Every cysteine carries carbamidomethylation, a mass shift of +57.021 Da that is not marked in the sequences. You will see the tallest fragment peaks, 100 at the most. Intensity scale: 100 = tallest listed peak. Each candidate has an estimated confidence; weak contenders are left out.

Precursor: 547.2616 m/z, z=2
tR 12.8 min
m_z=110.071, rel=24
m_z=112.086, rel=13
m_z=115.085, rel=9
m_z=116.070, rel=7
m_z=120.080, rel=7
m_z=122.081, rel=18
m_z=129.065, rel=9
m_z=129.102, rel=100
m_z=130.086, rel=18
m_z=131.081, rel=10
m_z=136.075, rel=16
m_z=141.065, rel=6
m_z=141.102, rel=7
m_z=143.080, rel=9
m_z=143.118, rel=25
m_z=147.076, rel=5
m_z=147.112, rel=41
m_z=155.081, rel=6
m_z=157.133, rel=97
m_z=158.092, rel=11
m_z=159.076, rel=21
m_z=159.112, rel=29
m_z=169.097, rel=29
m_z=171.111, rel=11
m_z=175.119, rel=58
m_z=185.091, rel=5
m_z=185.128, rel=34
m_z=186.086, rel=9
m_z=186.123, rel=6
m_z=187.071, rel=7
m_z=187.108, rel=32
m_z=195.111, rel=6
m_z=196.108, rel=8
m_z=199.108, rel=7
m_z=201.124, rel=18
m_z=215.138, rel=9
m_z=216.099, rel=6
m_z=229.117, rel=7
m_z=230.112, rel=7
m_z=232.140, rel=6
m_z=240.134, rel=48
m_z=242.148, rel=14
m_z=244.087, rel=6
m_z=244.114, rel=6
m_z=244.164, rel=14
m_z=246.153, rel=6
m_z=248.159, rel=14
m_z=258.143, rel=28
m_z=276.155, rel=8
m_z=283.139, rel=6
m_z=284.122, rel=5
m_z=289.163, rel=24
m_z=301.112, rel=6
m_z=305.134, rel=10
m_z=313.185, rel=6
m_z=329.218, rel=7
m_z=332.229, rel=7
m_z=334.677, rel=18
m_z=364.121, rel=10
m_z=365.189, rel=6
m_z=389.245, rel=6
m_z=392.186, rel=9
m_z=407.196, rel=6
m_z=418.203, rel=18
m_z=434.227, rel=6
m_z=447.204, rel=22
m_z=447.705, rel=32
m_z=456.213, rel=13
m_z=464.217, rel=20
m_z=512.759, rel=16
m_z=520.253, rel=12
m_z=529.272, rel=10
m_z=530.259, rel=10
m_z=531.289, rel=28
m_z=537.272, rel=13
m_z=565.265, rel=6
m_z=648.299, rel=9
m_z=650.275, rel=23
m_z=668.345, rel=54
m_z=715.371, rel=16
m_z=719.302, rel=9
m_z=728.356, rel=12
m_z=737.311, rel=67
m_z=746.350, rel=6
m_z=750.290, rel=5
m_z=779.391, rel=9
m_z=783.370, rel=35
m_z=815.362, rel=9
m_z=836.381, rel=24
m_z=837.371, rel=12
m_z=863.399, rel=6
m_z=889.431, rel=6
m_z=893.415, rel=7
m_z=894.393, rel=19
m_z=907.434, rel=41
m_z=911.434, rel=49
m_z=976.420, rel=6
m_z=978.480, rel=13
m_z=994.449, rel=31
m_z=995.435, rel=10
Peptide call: VSAVSGEGMEK [99%]
Molecular formula: C44H76N12O18S; Error: -3.2 ppm; Explained intensity: 30%; Bonds covered: 9 of 10
Labelled peaks:
| m/z | ion |
|---|---|
| 129.102 | y1-H2O |
| 130.086 | y1-NH3 |
| 147.112 | y1 |
| 159.112 | a2 |
| 169.097 | b2-H2O |
| 187.108 | b2 |
| 240.134 | b3-H2O |
| 258.143 | b3 |
| 276.155 | y2 |
| 407.196 | y3 |
| 464.217 | y4 |
| 650.275 | y6 |
| 719.302 | y7-H2O |
| 737.311 | y7 |
| 836.381 | y8 |
| 994.449 | y10 |

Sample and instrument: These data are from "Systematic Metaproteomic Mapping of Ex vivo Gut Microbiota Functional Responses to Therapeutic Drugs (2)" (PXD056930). Digestion of the proteins employed trypsin. Precursors were fragmented using HCD; instrument: Orbitrap Exploris 480.